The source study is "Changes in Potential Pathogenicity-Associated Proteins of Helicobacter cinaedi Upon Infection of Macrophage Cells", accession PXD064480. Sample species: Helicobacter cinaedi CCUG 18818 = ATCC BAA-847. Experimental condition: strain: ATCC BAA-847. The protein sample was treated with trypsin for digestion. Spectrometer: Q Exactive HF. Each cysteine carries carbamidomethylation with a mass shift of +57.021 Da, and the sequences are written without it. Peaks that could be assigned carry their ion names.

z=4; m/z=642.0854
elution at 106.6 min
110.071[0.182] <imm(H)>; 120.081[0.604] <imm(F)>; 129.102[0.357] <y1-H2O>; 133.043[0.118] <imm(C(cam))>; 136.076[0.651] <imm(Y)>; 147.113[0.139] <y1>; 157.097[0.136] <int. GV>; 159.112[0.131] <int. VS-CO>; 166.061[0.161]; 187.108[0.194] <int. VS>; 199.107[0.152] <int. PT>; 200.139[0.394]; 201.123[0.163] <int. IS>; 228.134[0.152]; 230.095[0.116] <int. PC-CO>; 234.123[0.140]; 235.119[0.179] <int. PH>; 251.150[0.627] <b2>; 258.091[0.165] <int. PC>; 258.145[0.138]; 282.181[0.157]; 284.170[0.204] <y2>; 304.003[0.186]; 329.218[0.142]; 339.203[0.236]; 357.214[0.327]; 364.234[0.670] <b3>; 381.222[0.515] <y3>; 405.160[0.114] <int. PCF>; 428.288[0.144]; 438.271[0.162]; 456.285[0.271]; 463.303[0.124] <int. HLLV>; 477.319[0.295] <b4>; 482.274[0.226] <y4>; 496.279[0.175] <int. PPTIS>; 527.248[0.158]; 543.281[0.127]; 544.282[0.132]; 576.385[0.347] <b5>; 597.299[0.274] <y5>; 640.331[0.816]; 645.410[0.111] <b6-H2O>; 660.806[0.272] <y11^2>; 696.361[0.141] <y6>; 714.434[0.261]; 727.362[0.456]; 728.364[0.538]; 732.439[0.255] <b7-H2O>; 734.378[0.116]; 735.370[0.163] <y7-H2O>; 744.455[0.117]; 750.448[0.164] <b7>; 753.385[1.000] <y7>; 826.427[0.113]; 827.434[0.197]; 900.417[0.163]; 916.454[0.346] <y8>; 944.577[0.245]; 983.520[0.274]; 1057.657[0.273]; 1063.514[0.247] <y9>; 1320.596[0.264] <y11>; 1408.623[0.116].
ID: IHLLVSSPPTISPCFYGVDTPHK
Chance of being right: 0.99
Elemental formula: C118H181N29O33S; Monoisotopic mass: 2564.3097 Da; Backbone bonds with an ion: 15 of 22; Source protein: Amidophosphoribosyltransferase (purF, A0AAI8MPA0); Species: Helicobacter cinaedi; Precursor neutral mass: 2564.312 Da